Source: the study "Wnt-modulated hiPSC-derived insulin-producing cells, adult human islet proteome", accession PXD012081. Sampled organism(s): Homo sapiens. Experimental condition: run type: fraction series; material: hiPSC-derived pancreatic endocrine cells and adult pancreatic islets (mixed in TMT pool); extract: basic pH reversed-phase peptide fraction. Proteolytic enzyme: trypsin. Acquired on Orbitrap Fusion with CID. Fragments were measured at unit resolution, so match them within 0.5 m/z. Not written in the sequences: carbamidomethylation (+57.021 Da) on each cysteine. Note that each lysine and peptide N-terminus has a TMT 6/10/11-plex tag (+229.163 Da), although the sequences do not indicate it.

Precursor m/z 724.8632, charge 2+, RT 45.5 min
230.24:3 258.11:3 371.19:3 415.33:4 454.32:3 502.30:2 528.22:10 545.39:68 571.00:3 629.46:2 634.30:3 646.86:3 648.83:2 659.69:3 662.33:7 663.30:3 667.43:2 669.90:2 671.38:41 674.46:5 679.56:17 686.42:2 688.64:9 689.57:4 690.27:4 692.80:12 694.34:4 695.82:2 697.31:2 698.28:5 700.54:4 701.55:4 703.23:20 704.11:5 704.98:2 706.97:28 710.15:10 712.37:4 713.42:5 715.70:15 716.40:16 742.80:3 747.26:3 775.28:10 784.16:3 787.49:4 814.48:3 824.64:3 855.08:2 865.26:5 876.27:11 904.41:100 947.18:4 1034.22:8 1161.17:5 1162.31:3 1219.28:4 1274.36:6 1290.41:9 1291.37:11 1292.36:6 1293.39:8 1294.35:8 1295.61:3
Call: GQSCLEPCLR
Assignment confidence: 99%
Modified residues: only the fixed ones
Molecular formula: C56[13C]4H102N17[15N]O19S2
Share of listed intensity explained: 45%
Backbone bonds with an ion: 6 of 9
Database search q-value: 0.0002
From protein: GATOR2 complex protein WDR59 (WDR59, Q6PJI9)
Species: Homo sapiens
Order not fixed by the main ion series: G1-Q2, P7-L9
What each peak is:
b2	415.33
b3	502.30
y4-NH3	528.22
y4	545.39
a4	634.30
b4	662.33
b4 M+1	663.30
precursor-H2O^2	715.70
a5	747.26
b5	775.28
y6	787.49
a6	876.27
b6	904.41
y8	1034.22
b9	1274.36